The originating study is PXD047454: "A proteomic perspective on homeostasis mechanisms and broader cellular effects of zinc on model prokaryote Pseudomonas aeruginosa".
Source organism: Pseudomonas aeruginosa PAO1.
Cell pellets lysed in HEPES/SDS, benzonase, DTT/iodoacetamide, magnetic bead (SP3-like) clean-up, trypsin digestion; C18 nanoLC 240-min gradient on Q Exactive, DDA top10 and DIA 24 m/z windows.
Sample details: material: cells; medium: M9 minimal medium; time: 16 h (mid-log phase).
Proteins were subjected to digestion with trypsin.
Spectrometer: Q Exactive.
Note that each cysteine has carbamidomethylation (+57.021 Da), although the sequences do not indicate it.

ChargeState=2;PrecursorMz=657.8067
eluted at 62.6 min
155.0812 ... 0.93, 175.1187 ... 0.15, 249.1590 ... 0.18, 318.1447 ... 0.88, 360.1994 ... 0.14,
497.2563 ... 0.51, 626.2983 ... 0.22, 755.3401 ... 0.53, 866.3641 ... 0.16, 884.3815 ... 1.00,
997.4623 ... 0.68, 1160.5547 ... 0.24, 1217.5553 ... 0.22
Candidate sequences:
  PGYLEEEHANR | almost certain, 99%
Formula: C56H83N17O20
Theoretical neutral mass: 1313.6000 Da
Mass error: -0.9 ppm
Matched intensity: 93%
Cleavages seen: 9 of 10
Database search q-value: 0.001
From protein: Glucose-6-phosphate 1-dehydrogenase (zwf, O68282)
Position in protein: 297-307
Residues the ladder does not order: A9-N10
Identified fragments: 155.0812 -> b2 | 175.1187 -> y1 | 318.1447 -> b3 | 360.1994 -> y3 | 497.2563 -> y4 | 626.2983 -> y5 | 755.3401 -> y6 | 866.3641 -> y7-18 | 884.3815 -> y7 | 997.4623 -> y8 | 1217.5553 -> y10